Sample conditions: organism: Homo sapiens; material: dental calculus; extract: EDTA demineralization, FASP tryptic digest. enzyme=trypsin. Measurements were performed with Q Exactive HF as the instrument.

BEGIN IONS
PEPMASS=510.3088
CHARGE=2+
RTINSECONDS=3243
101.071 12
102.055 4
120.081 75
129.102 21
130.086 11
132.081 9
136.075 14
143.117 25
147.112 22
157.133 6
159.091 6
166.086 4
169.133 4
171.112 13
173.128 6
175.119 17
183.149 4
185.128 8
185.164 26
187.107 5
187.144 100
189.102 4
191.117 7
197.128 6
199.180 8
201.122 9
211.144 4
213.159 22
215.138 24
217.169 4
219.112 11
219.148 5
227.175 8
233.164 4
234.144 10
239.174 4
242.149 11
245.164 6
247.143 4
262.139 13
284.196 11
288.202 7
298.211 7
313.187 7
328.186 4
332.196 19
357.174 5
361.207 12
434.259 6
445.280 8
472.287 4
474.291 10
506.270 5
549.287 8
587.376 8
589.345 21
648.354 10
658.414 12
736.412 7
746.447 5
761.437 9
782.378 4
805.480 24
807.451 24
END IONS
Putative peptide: VLAFPGLFR
Estimated probability: 98%
Runners-up: nothing close
Mods: none
Error: +6.5 ppm
Explained intensity: 28%
Peptide ends: one end was not made by the enzyme
Interpreted peaks: immonium F (120.081) | y1 (175.119) | a2 (185.164) | b2 (213.159) | b3 (284.196) | int(LAF) (332.196) | y5 (589.345) | y6 (736.412) | y7 (807.451)